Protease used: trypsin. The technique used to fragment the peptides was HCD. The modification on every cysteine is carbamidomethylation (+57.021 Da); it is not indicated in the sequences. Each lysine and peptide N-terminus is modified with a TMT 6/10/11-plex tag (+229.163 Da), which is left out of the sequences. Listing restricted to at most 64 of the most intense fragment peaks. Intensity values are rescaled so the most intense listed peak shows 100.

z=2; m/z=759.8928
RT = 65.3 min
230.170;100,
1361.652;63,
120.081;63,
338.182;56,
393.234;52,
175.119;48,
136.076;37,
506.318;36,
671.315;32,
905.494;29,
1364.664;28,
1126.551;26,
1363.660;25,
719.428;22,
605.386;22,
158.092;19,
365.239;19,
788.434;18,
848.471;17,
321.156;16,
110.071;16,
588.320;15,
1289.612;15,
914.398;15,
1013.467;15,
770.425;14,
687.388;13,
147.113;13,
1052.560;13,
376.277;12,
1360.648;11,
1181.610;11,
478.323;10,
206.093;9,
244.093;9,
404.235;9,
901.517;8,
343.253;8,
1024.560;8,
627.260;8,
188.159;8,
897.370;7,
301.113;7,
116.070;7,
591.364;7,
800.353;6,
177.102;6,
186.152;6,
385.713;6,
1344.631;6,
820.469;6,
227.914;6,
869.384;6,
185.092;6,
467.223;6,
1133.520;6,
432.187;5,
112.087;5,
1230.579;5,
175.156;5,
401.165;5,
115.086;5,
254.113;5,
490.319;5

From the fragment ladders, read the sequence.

The precursor, m/z 759.8928 with charge state 2+, has neutral mass 1517.771 Da.

Stepping through the y ions from the C-terminus, beginning from water plus a proton (19.018):
y1 175.119: +156.101 = R
y2 338.182: +163.063 = Y
y3 467.223: +129.041 = E
y5 671.315: +204.092 = perhaps F + G (order unknown)
y6 800.353: +129.038 = E
y7 914.398: +114.045 = N
y8 1013.467: +99.069 = V
y9 1126.551: +113.084 = L/I
From the last y ion to the intact peptide (MH+): 392.23 = Y with the terminal +229.16

b series, reading in from the N-terminus, initial value a proton (1.007):
b1 393.234: +392.227 = Y with the terminal +229.16
b2 506.318: +113.084 = L/I
b3 605.386: +99.068 = V
b4 719.428: +114.042 = N
b5 848.471: +129.043 = E
b6 905.494: +57.023 = G
b7 1052.560: +147.066 = F
b8 1181.610: +129.050 = E
The last b ion falls 319.16 short of MH+ minus water, which corresponds to perhaps R + Y (order unknown)

Calculated mass 1517.772 Da; matched peptide YLVNEGFEYR. The steps do not tell L from I, so the letters chosen there are not shown by the ladders.

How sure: confident
What each peak is: 112.087 (imm R-NH3); 120.081 (imm F); 136.076 (imm Y); 158.092 (y1-NH3); 175.119 (y1); 230.170 (tag ion); 244.093 (int(NE)); 301.113 (int(NEG)); 321.156 (y2-NH3); 338.182 (y2); 365.239 (a1); 393.234 (b1); 467.223 (y3); 478.323 (a2); 506.318 (b2); 605.386 (b3); 671.315 (y5); 719.428 (b4); 800.353 (y6); 848.471 (b5); 897.370 (y7-NH3); 905.494 (b6); 914.398 (y7); 1013.467 (y8); 1024.560 (a7); 1052.560 (b7); 1126.551 (y9); 1181.610 (b8)